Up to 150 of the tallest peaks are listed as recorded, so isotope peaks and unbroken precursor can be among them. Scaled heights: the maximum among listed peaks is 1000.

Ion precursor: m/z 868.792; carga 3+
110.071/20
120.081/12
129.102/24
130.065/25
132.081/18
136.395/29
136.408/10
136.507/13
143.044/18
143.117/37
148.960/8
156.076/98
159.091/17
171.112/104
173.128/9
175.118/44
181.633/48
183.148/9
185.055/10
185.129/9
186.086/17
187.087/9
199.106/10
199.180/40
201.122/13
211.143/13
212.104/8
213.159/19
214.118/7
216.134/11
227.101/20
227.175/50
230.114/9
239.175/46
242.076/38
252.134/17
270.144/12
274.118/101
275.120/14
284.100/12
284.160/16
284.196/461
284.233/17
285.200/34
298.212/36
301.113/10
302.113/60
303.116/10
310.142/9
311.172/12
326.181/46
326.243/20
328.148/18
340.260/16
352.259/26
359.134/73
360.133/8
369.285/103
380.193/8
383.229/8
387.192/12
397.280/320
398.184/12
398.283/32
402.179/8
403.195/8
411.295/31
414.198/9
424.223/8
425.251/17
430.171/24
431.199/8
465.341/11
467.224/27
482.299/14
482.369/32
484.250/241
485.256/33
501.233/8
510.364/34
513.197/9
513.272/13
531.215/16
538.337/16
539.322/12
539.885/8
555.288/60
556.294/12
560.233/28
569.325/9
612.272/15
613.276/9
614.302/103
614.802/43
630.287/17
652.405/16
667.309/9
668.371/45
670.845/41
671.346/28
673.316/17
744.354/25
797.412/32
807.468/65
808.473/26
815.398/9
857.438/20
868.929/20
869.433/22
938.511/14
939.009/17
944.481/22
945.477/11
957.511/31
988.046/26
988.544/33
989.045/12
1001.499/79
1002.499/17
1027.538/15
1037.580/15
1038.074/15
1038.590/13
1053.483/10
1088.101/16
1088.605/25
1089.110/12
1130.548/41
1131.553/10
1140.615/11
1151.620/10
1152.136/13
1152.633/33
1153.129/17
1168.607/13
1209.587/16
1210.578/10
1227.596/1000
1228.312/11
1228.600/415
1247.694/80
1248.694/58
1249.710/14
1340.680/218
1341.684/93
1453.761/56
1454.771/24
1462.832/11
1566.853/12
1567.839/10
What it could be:
- DWGATVVNADLSKPETIPATLVGIH, probability 99%
Modified residues: none; Bonds covered: 14 of 24; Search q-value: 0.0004; Peptide ends: one end was not made by the enzyme
Interpreted peaks:
110.071  imm(H)
156.076  y1
159.091  imm(W)
274.118  a2
275.120  a2 iso1
284.100  b2-H2O
302.113  b2
303.116  b2 iso1
326.181  y3
359.134  b3
360.133  b3 iso1
402.179  a4
425.251  y4
430.171  b4
531.215  b5
538.337  y5
612.272  b6-H2O
613.276  b6-H2O iso1
630.287  b6
807.468  y8
808.473  y8 iso1
938.511  y18 2+
939.009  y18 2+ iso1
988.046  y19 2+
988.544  y19 2+ iso1
989.045  y19 2+ iso2
1037.580  y20 2+
1038.074  y20 2+ iso1
1088.101  y21 2+
1088.605  y21 2+ iso1
1089.110  y21 2+ iso2
1152.136  y23 2+
1152.633  y23 2+ iso1
1153.129  y23 2+ iso2
1168.607  b23 2+
1247.694  y12
1248.694  y12 iso1
1462.832  y14

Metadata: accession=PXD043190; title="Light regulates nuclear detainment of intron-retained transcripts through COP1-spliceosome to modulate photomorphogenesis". The biological material was derived from Arabidopsis thaliana. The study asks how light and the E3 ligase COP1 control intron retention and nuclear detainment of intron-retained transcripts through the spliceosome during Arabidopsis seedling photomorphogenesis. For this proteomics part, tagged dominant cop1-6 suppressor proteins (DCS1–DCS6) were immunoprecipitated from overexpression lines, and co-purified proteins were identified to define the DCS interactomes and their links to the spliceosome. Recorded for this sample: genotype: DCS2 overexpression (YFP tag); treatment: immunoprecipitation bait DCS2 (YFP tag). Peptides were generated by digestion with trypsin. The fragmentation method was HCD, and the measurements were made on Orbitrap Fusion.